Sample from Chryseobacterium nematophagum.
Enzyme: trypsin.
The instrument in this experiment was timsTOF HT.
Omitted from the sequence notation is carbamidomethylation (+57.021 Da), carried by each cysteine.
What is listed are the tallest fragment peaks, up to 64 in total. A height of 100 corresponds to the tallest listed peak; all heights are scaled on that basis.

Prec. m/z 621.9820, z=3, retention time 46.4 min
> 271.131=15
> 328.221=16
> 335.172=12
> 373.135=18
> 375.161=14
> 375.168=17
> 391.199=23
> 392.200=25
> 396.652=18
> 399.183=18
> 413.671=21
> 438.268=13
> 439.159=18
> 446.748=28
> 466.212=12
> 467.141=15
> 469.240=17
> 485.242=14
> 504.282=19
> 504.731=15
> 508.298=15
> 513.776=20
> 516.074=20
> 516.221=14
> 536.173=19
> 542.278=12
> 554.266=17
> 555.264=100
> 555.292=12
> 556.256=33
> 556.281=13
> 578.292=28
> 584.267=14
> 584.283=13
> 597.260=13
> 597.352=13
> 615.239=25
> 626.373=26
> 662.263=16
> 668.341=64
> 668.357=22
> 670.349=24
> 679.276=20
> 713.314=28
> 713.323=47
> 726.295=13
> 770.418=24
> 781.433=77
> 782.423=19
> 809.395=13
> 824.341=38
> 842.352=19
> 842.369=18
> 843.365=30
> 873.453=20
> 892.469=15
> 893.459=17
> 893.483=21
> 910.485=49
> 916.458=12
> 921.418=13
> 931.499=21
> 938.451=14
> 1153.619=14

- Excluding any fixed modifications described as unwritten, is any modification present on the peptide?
  None.

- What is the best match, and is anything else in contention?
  {"NLNQNEEIQLIYNMK": 0.99}

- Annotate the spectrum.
  373.135 int NEE
375.168 y3-NH3
391.199 int IYN
392.200 y3
504.282 int LIYN
555.264 y4
584.283 b5
668.341 y5
713.323 b6
781.433 y6
842.369 b7
892.469 y7-NH3

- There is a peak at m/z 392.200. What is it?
  The identity of the m/z 392.200 peak is y3: the last 3 residues (NMK), charge 1+.

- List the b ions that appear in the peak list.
  b5, b6 and b7.

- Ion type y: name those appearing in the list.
  y3, y4, y5 and y6.